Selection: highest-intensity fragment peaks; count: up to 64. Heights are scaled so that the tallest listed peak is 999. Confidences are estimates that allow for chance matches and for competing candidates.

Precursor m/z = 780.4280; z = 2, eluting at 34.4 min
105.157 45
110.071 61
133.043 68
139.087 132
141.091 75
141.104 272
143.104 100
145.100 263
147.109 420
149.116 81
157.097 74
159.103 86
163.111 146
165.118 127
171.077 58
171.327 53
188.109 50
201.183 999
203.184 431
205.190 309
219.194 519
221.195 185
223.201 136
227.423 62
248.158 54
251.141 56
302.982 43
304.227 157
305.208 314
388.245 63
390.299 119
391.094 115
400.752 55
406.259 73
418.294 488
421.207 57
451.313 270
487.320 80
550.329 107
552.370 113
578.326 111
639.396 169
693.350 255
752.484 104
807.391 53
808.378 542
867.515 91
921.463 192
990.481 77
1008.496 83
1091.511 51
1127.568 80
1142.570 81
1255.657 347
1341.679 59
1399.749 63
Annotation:
mz,ion
451.313,y1 +K[+304.2054]
552.370,y2 +T
639.396,y3 +S
752.484,y4 +L
867.515,y5 +N[+0.9840]
1142.570,y7 +C[+57.0215]D
418.294,b1 +[+304.2054]-L
578.326,b2 +C[+57.0215]
693.350,b3 +D
808.378,b4 +N[+0.9840]
921.463,b5 +L
1008.496,b6 +S
990.481,b6-H2O
390.299,a1
550.329,a2
391.094,int. C[+57.0215]DN[+0.9840]
133.043,imm. C(cam)
Possible identities:
1. [+304.2054]-LC[+57.0215]DN[+0.9840]LSTK[+304.2054] (high)
Explained intensity: 32%
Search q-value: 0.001
Measured neutral mass: 1558.841 Da
Stretches of unproven order: none

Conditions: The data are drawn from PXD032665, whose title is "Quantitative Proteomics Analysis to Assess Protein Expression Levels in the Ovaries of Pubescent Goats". The sample derives from Capra hircus. Recorded for this sample: strain: Anhui white goat; material: ovary; itraq mix: prepubertal and pubertal ovaries. enzyme=trypsin. Note that the instrument was Q Exactive HF.